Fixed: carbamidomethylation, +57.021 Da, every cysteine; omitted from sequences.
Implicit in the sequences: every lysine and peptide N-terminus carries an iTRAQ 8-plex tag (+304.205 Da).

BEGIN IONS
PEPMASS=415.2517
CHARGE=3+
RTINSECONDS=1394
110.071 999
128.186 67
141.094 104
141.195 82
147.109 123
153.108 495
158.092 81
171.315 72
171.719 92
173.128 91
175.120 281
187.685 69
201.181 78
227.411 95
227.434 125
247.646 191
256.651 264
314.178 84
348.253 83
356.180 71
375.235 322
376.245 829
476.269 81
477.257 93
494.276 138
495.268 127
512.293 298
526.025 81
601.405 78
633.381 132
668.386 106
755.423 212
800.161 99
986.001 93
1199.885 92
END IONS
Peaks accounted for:
y1	175.120
y3	375.235
y4	512.293
y4++	256.651
y6	668.386
y7	755.423
b1	376.245
b4	633.381
y1-NH3	158.092
y4-H2O	494.276
y4-NH3	495.268
y4-H2O++	247.646
a1	348.253
imm. H	110.071
Candidate: AISGVHTVR
How sure: almost certain, 99%
Chemical formula: C47[13C]7H94N17[15N]O15; Calculated monoisotopic mass: 1242.7351 Da; Precursor mass error: -1.5 ppm; Matched intensity: 64%; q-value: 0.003; Residues the ladder does not order: T7-V8

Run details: organism=Capra hircus. The proteins underwent trypsin digestion. Data acquired on Q Exactive HF.